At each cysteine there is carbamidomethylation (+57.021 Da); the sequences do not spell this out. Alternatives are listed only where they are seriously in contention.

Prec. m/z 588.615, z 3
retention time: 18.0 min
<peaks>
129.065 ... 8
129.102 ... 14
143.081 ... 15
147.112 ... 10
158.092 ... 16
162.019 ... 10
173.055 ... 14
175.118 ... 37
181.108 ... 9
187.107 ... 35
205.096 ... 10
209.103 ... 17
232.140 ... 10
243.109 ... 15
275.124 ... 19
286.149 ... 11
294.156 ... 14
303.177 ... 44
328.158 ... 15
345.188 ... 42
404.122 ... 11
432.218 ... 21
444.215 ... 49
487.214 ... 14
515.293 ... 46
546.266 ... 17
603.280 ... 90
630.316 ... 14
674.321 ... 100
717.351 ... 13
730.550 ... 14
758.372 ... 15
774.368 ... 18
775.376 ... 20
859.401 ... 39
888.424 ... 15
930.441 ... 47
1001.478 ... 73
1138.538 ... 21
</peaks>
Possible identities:
  FGQGVHHAAGQAGNEAGR (99%)
Calculated mass: 1762.8248 Da; Bond coverage: 12 of 17; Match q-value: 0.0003; Protein match: Suprabasin (SBSN, Q6UWP8); Protein's organism: Homo sapiens
Interpreted peaks: y1 +R 175.12; y2 +G 232.14; y3 +A 303.18; y4 +E 432.22; y5 +N 546.27; y6 +G 603.28; y7 +A 674.32; y9 +GQ 859.40; y10 +A 930.44; y11 +A 1001.48; y12 +H 1138.54; b2 +FG 205.10; y1-NH3 158.09; y3-NH3 286.15; b9-NH3 888.42; b9-H2O 2+ 444.22; internal-AG 129.07; internal-AA 143.08; internal-HA-CO 181.11; internal-HA 209.10; internal-GQG 243.11; internal-HH 275.12; internal-GVH 294.16

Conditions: Taxon: Homo sapiens. Cryo-milled skin was extracted step-wise into a cellular fraction (NaCl/CHAPS), a soluble ECM fraction (chaotrope) and an insoluble ECM fraction (CNBr digest). Each fraction was digested by FASP with trypsin and analysed by nanoLC C18 120-min gradient on an LTQ Orbitrap Velos with top-20 CID. For digestion, trypsin was used. Measured on LTQ Orbitrap Velos.